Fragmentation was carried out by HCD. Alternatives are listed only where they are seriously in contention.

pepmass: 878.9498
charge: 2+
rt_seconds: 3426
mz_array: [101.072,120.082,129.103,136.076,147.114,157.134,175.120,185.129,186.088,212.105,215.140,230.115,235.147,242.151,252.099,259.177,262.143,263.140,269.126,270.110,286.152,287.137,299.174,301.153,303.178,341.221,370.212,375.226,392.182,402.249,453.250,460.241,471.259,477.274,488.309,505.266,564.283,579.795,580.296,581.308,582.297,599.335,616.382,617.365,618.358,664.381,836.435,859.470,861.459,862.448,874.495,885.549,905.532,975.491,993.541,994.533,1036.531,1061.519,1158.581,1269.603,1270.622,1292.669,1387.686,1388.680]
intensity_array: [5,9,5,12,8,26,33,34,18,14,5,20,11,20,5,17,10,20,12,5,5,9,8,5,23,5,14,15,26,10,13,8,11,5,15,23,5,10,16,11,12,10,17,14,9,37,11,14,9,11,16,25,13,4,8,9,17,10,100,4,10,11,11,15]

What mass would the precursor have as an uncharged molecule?
First m/z − 1.00728, then × 2: 1755.885 Da.

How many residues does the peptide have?
Residue count: 16.

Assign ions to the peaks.
* 101.072 = imm(Q)
* 157.134 = a2
* 175.120 = y1
* 185.129 = b2
* 186.088 = internal-GQ
* 212.105 = internal-QT-H2O
* 215.140 = internal-TL
* 230.115 = internal-QT
* 242.151 = b3
* 269.126 = internal-GQT-H2O
* 286.152 = y2-NH3
* 287.137 = internal-GQT
* 299.174 = internal-LGQ
* 303.178 = y2
* 341.221 = internal-LVQ
* 370.212 = b4
* 402.249 = y3
* 453.250 = b5-H2O
* 471.259 = b5
* 579.795 = y10++
* 581.308 = b6-H2O
* 582.297 = b6-NH3
* 616.382 = y5
* 859.470 = y7
* 1061.519 = y9
* 1158.581 = y10
* 1269.603 = y11-NH3
* 1387.686 = y12
* 1388.680 = y12 M+1

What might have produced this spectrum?
ALGQTQPSDQDTLVQR (confidence 99%)

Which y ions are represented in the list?
y1, y2, y3, y5, y7, y9, y10 and y12.

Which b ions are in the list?
b2, b3, b4 and b5.